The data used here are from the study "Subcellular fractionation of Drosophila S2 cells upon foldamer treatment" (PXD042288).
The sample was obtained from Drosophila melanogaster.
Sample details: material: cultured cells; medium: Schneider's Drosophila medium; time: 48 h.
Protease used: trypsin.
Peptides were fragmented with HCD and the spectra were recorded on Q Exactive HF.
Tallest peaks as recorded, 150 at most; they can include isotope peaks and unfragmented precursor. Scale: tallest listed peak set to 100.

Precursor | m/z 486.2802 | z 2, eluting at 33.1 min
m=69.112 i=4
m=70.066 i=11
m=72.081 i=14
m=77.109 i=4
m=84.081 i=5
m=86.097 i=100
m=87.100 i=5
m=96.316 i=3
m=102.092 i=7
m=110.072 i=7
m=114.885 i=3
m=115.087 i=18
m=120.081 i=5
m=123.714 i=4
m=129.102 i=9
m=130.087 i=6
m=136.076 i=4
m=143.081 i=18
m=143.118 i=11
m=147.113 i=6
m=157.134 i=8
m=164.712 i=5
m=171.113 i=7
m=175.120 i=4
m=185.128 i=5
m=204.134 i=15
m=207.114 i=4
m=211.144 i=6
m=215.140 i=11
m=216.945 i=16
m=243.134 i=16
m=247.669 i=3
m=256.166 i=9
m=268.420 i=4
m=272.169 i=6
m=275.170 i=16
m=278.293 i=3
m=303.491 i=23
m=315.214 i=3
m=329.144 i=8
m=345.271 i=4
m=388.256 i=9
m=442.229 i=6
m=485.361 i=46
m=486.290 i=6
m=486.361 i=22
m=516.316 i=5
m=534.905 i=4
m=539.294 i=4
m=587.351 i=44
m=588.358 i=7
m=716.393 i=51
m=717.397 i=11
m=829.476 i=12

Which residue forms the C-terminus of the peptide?
K, lysine.

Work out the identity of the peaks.
y1 +K at 147.113; y2 +G at 204.134; y3 +A at 275.170; y4 +L at 388.256; y5 +Q at 516.316; y6 +A at 587.351; y7 +E at 716.393; y8 +I at 829.476; b2 +AA at 143.081; b3 +I at 256.166; y1-H2O at 129.102; y1-NH3 at 130.087; a2 at 115.087; int(AI-CO) at 157.134; int(AI) at 185.128; int(IE-CO) at 215.140; int(IE) at 243.134; int(EAQ) at 329.144; int(IEAQ) at 442.229; imm. K-NH3 at 84.081; imm. L/I at 86.097; imm. L/I 13C at 87.100; y6 13C at 588.358; y7 13C at 717.397

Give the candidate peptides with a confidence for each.
- AAIEAQLAGK - 0.99

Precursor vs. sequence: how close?
Compared with the calculated m/z (486.2796), the error amounts to +1.1 ppm.

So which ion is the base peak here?
The peak at m/z 86.097 is the ion imm. L/I, which here means the immonium ion of leucine or isoleucine.

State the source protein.
RNA-binding protein NOB1 (Dmel\CG2972, Q9W2Y4), residues 179 to 188.